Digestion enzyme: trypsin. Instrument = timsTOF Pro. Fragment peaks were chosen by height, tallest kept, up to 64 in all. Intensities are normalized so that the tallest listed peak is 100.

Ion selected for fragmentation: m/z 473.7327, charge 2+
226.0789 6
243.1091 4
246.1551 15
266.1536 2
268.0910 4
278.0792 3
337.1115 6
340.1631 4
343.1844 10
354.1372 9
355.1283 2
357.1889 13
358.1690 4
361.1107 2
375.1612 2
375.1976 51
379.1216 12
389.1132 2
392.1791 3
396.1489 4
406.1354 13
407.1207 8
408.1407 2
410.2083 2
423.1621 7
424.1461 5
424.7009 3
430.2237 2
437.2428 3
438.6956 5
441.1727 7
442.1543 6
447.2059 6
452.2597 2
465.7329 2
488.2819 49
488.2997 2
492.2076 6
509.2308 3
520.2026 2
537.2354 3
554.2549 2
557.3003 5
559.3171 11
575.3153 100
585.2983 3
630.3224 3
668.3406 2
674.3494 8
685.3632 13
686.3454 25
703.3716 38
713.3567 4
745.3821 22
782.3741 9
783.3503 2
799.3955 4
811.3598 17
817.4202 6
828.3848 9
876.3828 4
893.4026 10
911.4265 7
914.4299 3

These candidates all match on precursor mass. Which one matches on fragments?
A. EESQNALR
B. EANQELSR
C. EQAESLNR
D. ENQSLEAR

Which one? D, ENQSLEAR. The b and y ions that match come to 1 for A, 1 for B, 1 for C and 6 for D.

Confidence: 0.99
Fragment matches: 226.0789 is b2-18; 243.1091 is int. NQ; 246.1551 is y2; 343.1844 is y6-18^2; 354.1372 is b3-18; 355.1283 is b3-17; 357.1889 is y3-18; 358.1690 is y3-17; 375.1976 is y3; 441.1727 is b4-18; 442.1543 is b4-17; 488.2819 is y4; 554.2549 is b5-18; 557.3003 is y5-18; 575.3153 is y5; 685.3632 is y6-18; 686.3454 is y6-17; 703.3716 is y6; 817.4202 is y7